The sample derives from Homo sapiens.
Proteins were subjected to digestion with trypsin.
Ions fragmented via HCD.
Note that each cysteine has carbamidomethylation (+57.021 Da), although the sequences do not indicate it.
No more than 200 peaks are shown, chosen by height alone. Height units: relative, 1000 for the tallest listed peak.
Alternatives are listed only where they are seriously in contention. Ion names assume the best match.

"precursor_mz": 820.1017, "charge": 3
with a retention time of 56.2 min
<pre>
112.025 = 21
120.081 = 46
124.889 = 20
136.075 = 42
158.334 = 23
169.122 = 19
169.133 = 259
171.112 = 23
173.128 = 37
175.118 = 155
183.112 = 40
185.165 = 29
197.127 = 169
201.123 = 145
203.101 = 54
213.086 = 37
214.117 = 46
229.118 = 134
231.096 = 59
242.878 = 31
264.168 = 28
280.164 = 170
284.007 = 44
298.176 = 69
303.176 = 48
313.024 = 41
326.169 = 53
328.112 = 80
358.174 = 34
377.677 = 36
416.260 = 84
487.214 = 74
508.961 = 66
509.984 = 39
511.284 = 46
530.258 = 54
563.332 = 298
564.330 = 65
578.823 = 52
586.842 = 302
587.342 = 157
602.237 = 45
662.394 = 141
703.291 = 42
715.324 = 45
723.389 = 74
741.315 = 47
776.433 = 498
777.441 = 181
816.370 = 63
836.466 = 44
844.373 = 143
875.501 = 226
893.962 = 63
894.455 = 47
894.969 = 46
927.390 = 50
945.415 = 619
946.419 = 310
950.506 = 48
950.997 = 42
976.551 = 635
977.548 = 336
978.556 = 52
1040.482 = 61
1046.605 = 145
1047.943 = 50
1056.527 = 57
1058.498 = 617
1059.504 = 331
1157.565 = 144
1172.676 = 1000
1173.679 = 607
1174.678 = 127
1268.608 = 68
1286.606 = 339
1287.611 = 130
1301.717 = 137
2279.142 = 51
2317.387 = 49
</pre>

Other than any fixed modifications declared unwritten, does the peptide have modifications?
None.

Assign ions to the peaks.
1172.676	y10
976.551	y8
945.415	b8
1058.498	b9
1173.679	y10 M+1
776.433	y6
1286.606	b11
977.548	y8 M+1
1059.504	b9 M+1
946.419	b8 M+1
586.842	y10++
563.332	y4
169.133	PV-CO internal
875.501	y7
777.441	y6 M+1
280.164	PVT-H2O internal
197.127	PV internal
587.342	y10++ M+1
175.118	y1
201.123	VT internal
1157.565	b10
662.394	y5
1301.717	y11
229.118	DL internal
1287.611	b11 M+1
1174.678	y10 M+2
416.260	y3
487.214	PPYE internal
298.176	PVT internal
1268.608	b11-H2O
816.370	b7
1040.482	b9-H2O
326.169	VEP internal
978.556	y8 M+2
303.176	y2
214.117	VN internal
120.081	immonium F
511.284	PVTVN internal
715.324	PPYEDL internal
703.291	b6
136.075	immonium Y
183.112	VT-H2O internal
173.128	VT-CO internal
358.174	PPY internal
171.112	a2

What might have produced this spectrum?
TPPYEDLEIVEPVTVNVFLQR
Certainty: 0.99
Not ruled out: none close

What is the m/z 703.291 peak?
The ion b6 gives the peak at m/z 703.291; it corresponds to the first 6 residues (TPPYED), charge 1+.

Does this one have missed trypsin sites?
None.

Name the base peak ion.
The signal at m/z 1172.676 corresponds to y10, namely the last 10 residues (PVTVNVFLQR), charge 1+.